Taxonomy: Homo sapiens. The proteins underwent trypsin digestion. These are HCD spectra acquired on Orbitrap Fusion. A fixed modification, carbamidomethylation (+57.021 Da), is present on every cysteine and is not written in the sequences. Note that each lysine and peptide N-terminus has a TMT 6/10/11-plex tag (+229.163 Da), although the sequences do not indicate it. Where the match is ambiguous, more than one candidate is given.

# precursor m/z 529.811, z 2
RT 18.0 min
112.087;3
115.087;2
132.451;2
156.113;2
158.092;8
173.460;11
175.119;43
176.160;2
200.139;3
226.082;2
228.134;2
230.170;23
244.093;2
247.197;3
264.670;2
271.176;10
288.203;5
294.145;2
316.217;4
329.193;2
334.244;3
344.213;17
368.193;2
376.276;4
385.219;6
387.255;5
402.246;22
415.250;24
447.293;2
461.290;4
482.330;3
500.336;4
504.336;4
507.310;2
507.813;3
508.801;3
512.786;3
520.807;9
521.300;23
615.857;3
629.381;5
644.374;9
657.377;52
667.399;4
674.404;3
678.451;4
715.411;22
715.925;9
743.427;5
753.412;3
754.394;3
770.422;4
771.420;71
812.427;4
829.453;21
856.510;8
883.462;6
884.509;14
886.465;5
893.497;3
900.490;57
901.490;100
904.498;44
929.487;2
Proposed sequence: NALENIR
Chance of being right: 90%
Calculated monoisotopic mass: 1057.6083 Da | Explained intensity: 55%
Annotated peaks:
| m/z | ion |
|---|---|
| 771.420 | b5+ |
| 657.377 | b4+ |
| 175.119 | y1+ |
| 415.250 | b2+ |
| 230.170 | cleaved tag |
| 521.300 | prec-NH3++ |
| 715.411 | y6+ |
| 402.246 | y3+ |
| 344.213 | b1+ |
| 884.509 | b6+ |
| 271.176 | y2-NH3+ |
| 644.374 | y5+ |
| 520.807 | prec-H2O++ |
| 856.510 | a6+ |
| 158.092 | y1-NH3+ |
| 385.219 | y3-NH3+ |
| 288.203 | y2+ |
| 387.255 | a2+ |
| 629.381 | a4+ |
| 743.427 | a5+ |
| 500.336 | a3+ |
| 316.217 | a1+ |
| 754.394 | b5-NH3+ |
| 112.087 | immonium R-NH3 |
| 753.412 | b5-H2O+ |
| 200.139 | internal-NI-CO |
| 244.093 | internal-EN |
| 226.082 | internal-EN-H2O |
| 228.134 | internal-NI |